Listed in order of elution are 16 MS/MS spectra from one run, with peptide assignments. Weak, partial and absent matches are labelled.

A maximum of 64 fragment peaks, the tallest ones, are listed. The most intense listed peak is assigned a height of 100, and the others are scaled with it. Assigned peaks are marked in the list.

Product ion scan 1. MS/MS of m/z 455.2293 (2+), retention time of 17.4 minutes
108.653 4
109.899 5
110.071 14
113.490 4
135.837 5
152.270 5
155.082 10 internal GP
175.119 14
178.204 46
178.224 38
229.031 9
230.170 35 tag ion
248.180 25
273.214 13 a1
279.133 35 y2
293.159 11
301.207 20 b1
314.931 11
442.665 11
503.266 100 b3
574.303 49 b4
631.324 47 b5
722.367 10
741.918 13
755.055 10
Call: [TMT6plex]-ASDAGPY (high, 90%)
Cleavages seen: 4 of 6 | From protein: Myotilin (Myot, Q9JIF9) | Neutral mass: 908.444 Da

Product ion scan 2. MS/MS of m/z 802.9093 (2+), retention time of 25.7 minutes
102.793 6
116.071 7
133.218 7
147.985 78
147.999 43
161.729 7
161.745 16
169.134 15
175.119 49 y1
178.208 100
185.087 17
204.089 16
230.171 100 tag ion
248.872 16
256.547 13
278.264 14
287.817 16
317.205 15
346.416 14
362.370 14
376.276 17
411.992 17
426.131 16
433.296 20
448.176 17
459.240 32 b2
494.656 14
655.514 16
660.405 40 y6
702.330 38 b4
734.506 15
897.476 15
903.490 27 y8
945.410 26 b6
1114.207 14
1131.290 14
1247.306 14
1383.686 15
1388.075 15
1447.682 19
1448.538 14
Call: [TMT6plex]-NDQDQDTITGLR (low, 60%)
Neutral mass: 1603.804 Da

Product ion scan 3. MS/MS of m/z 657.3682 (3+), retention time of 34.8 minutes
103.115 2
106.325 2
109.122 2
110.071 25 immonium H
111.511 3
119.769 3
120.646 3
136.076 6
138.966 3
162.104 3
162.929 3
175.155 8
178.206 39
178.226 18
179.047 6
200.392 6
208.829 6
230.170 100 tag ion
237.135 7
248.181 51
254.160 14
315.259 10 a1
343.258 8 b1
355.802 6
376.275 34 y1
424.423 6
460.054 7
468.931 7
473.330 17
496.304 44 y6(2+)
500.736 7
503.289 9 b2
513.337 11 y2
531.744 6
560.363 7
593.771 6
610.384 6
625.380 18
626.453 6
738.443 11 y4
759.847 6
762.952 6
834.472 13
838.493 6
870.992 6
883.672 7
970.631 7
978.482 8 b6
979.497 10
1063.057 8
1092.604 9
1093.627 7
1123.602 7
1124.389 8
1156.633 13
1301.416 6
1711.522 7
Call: [TMT6plex]-IC[Carbamidomethyl]FVNDPRPQHK[TMT6plex] isolated at M+1 (very high, 99%)
Cleavages seen: 6 of 11 | From protein: Bleomycin hydrolase (Blmh, Q8R016) | Neutral mass: 1969.083 Da (M+1 peak)

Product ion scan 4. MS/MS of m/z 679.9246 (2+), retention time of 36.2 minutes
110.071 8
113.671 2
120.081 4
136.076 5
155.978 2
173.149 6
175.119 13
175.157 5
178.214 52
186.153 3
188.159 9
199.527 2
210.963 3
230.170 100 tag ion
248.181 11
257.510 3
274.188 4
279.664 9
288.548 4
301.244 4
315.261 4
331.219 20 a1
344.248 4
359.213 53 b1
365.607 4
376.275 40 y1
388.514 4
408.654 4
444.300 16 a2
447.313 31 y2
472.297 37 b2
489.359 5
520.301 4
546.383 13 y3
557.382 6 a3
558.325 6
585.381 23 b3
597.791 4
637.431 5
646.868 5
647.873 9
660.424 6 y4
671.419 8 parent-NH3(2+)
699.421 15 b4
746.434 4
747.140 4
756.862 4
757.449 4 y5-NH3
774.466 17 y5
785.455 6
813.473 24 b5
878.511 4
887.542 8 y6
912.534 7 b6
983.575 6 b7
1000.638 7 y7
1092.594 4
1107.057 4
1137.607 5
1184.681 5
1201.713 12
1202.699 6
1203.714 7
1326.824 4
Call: [TMT6plex]-ELINNVAK[TMT6plex] (very high, 99%)
Cleavages seen: 7 of 7 | From protein: ATP synthase F(1) complex catalytic subunit beta, mitochondrial (Atp5f1b, P56480) | Neutral mass: 1357.835 Da

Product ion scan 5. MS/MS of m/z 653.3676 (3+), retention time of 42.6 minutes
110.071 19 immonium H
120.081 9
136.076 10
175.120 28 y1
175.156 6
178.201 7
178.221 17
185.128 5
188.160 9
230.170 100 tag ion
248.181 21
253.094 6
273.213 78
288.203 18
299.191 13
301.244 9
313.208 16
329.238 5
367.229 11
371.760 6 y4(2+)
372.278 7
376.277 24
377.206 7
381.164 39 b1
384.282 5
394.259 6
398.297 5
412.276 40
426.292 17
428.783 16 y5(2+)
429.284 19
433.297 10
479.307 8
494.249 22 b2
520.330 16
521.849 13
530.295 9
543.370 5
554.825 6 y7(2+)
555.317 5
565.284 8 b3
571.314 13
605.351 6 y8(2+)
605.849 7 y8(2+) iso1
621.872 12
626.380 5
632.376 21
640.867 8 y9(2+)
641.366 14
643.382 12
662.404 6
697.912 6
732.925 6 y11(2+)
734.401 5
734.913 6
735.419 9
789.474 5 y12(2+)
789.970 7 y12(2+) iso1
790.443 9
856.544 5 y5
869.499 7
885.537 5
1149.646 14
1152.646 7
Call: [TMT6plex]-C[Trioxidation]LALATHDNPLK[TMT6plex]R (high, 90%)
Cleavages seen: 9 of 12 | From protein: Sarcoplasmic/endoplasmic reticulum calcium ATPase 2 (Atp2a2, O55143) | Neutral mass: 1957.081 Da

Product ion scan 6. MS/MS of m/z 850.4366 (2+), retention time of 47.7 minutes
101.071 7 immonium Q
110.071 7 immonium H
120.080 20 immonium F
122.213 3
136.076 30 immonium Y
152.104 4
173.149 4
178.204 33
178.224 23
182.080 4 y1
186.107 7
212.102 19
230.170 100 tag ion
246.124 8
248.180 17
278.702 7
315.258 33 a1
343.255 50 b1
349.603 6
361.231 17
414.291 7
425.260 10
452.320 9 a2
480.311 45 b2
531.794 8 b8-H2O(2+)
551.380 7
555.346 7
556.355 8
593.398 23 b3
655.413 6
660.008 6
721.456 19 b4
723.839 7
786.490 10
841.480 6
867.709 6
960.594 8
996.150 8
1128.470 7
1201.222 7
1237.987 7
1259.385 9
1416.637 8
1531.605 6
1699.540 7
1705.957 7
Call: [TMT6plex]-LHLQQSGSFQYY (moderate, 70%)
Neutral mass: 1698.859 Da

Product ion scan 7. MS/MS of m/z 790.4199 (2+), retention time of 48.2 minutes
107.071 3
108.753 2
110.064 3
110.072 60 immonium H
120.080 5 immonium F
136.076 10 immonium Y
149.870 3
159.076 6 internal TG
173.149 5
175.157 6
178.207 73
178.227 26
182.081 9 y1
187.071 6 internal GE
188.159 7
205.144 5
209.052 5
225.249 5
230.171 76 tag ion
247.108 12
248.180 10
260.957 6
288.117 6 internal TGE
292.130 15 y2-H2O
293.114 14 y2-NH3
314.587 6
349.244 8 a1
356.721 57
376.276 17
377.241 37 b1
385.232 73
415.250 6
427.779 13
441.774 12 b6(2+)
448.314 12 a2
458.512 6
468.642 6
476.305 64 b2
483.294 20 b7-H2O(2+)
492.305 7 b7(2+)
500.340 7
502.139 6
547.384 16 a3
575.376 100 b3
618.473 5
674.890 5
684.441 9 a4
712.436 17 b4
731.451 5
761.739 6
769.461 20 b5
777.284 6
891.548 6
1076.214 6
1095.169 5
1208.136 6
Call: [TMT6plex]-FVVHGLTTGEQY (very high, 99%)
Cleavages seen: 8 of 11 | From protein: Myomesin 2 (Myom2, Q14BI5) | Neutral mass: 1578.825 Da

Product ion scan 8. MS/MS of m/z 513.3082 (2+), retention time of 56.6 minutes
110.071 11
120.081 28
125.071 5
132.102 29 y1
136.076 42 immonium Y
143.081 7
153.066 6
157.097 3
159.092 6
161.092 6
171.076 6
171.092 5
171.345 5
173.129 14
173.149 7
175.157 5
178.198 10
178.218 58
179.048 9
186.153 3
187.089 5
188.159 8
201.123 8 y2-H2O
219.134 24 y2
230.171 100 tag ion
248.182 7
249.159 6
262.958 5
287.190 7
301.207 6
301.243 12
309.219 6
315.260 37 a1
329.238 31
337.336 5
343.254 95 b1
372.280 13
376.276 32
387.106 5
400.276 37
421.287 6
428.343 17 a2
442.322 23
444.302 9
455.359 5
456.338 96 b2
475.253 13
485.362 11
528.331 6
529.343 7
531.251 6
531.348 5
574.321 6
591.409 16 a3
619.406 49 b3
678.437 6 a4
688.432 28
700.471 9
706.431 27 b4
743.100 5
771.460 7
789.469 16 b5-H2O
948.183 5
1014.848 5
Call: [TMT6plex]-LIYSTSL (very high, 99%)
Cleavages seen: 6 of 6 | Neutral mass: 1024.602 Da

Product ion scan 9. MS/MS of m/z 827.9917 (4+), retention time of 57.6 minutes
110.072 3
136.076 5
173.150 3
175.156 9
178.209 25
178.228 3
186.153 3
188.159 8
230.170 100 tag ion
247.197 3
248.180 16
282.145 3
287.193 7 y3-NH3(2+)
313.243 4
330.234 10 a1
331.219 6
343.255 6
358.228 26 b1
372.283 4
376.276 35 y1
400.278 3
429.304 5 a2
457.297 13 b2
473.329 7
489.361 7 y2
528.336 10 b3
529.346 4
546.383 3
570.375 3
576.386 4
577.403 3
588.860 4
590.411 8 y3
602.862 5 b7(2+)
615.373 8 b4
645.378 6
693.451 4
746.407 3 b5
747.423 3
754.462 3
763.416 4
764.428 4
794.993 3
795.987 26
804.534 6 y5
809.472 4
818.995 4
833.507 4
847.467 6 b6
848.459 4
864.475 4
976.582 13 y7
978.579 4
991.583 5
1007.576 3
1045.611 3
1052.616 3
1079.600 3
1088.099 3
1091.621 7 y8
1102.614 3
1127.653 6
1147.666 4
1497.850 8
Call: [TMT6plex]-QVASMTK[TMT6plex]PTTIIEK[TMT6plex]N[Deamidated]GDTITIK[TMT6plex] isolated at M+2 (high, 90%)
Cleavages seen: 13 of 21 | From protein: Fatty acid-binding protein, heart (Fabp3, P11404) | Neutral mass: 3307.938 Da (M+2 peak)

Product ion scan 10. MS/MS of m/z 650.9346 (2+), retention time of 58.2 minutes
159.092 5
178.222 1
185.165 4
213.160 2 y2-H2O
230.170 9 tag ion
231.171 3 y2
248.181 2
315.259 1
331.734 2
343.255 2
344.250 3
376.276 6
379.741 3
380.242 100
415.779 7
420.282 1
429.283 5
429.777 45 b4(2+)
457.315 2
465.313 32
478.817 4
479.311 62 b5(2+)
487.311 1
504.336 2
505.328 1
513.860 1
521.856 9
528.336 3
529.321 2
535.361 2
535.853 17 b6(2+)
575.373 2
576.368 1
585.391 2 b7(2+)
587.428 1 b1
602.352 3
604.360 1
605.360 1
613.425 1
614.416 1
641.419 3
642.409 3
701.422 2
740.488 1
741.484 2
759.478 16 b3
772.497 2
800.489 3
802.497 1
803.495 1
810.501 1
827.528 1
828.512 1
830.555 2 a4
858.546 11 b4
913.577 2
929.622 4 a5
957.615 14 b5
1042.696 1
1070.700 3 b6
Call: [TMT6plex]-K[TMT6plex]GDVVIVL (very high, 98%)
Cleavages seen: 6 of 7 | From protein: Pyruvate kinase PKM (Pkm, P52480) | Neutral mass: 1299.855 Da

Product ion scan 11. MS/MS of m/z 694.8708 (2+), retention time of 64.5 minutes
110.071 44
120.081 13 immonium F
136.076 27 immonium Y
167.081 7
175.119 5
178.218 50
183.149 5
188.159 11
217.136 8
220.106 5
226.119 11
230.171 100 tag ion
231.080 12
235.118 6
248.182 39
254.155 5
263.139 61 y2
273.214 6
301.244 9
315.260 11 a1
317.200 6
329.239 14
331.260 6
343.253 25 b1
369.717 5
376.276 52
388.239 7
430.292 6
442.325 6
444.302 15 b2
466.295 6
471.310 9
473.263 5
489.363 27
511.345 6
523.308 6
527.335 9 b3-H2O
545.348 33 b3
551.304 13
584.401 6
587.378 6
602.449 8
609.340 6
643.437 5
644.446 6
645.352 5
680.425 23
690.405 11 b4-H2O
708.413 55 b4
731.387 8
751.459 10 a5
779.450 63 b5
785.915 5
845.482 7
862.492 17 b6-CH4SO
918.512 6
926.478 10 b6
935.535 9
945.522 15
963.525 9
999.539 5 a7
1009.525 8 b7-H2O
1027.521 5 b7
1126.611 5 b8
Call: [TMT6plex]-LTTYAM[Oxidation]TVPF (very high, 99%)
Cleavages seen: 8 of 9 | From protein: Trifunctional enzyme subunit alpha, mitochondrial (Hadha, Q8BMS1) | Neutral mass: 1387.727 Da

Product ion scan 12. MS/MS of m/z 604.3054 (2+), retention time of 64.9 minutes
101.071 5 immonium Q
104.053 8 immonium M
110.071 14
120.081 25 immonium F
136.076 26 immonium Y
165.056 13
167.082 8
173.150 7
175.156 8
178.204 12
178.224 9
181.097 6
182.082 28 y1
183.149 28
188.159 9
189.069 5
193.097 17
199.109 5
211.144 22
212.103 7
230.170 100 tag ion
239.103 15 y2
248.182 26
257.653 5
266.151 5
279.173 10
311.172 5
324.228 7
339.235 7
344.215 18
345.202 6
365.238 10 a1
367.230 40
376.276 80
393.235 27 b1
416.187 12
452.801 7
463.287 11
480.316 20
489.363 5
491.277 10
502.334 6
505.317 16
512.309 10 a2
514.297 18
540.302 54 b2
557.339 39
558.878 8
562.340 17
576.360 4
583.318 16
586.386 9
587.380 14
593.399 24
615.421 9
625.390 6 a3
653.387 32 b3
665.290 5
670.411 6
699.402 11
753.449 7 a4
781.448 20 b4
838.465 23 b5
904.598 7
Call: [TMT6plex]-YFLQGMGY (very high, 99%)
Cleavages seen: 7 of 7 | Neutral mass: 1206.596 Da

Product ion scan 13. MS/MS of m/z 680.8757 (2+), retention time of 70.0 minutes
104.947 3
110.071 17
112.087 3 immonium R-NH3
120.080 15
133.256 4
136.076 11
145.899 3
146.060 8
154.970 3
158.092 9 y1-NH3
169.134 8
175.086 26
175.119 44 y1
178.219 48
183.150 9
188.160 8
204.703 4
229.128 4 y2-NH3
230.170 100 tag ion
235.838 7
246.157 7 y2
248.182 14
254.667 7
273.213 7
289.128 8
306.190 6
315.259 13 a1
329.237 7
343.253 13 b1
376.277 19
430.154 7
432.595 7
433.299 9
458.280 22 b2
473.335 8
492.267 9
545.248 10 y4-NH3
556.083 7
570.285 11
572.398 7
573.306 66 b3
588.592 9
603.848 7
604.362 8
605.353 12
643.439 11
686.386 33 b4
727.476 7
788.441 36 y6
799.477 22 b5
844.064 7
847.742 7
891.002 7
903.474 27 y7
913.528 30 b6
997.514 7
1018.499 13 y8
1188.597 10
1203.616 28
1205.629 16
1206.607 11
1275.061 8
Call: [TMT6plex]-LDDLINW[Oxidation]AR (high, 90%)
Cleavages seen: 8 of 8 | From protein: NADH dehydrogenase [ubiquinone] iron-sulfur protein 7, mitochondrial (Ndufs7, Q9DC70) | Neutral mass: 1359.737 Da

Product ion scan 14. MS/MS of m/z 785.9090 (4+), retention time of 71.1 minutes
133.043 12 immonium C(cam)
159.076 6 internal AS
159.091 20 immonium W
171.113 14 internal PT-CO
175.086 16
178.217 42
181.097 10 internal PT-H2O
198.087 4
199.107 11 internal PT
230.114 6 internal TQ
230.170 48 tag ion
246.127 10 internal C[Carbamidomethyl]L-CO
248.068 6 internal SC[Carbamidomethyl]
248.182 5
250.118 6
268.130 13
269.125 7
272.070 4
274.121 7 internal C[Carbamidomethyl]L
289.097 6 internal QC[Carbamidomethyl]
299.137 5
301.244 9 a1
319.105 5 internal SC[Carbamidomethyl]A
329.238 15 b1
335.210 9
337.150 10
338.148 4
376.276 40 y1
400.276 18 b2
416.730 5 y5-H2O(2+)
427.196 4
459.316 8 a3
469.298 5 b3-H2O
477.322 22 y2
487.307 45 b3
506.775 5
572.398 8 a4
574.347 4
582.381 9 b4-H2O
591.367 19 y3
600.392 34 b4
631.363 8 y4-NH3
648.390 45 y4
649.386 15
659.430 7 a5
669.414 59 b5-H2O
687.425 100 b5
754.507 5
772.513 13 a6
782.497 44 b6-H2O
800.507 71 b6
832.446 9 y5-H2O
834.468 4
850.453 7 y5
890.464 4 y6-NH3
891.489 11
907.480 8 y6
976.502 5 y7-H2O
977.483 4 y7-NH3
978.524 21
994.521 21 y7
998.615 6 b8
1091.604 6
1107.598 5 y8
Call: [TMT6plex]-VASISLPTSC[Carbamidomethyl]ASAGTQC[Carbamidomethyl]LISGW[Oxidation]GNTK[TMT6plex] (low, 60%)
Neutral mass: 3139.607 Da

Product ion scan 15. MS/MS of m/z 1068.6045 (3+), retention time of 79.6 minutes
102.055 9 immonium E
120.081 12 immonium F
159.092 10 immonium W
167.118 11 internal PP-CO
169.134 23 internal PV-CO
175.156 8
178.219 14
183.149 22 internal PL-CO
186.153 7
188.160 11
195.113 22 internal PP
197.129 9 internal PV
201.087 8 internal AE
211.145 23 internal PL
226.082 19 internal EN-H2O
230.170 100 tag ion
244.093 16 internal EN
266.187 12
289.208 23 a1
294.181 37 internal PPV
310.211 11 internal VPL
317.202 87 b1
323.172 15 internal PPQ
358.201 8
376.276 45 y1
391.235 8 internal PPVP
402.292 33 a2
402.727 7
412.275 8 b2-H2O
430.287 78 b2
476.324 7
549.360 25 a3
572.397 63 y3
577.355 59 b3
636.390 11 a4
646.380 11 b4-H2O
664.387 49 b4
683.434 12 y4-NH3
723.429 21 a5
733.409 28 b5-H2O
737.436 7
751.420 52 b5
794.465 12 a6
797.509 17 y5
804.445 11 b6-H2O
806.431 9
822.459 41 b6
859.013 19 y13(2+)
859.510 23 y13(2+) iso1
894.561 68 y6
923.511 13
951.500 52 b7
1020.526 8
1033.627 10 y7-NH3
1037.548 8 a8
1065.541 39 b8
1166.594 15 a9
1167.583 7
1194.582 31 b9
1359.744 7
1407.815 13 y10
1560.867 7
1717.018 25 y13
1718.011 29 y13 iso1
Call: [TMT6plex]-SLFSSAENEPPVPLVGNWRPPQPVK[TMT6plex] (high, 90%)
Cleavages seen: 15 of 24 | From protein: Carbonic anhydrase 3 (Ca3, P16015) | Neutral mass: 3202.792 Da

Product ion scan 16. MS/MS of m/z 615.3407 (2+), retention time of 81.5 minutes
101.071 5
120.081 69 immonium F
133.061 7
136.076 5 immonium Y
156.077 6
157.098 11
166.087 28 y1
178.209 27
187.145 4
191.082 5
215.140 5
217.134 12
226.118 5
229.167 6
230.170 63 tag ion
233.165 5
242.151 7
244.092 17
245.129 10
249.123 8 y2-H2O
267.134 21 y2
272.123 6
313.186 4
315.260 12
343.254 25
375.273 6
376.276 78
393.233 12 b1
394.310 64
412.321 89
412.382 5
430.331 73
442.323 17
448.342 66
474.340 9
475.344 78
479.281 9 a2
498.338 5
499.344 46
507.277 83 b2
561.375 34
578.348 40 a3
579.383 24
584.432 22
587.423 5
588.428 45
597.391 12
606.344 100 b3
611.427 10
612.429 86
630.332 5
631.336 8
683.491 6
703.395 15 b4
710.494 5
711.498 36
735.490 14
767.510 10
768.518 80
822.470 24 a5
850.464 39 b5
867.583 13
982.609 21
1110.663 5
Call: [TMT6plex]-YNVPFLTF (very high, 99%)
Cleavages seen: 7 of 7 | From protein: Elongation factor G, mitochondrial (Gfm1, Q8K0D5) | Neutral mass: 1228.667 Da

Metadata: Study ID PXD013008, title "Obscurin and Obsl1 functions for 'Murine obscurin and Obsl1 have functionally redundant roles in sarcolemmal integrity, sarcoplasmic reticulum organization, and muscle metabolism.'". The sample under study is from Mus musculus. Whole muscle lysed, acto-myosin removed by precipitation, trypsin digest, isobaric TMT labelling, pooled and fractionated by high pH reverse phase; nano UPLC C18 on Orbitrap with HCD and EThcD fragmentation. Sample details: run type: fraction series; material: soleus muscle. Digestion protease: trypsin. These are HCD spectra acquired on LTQ Orbitrap Elite.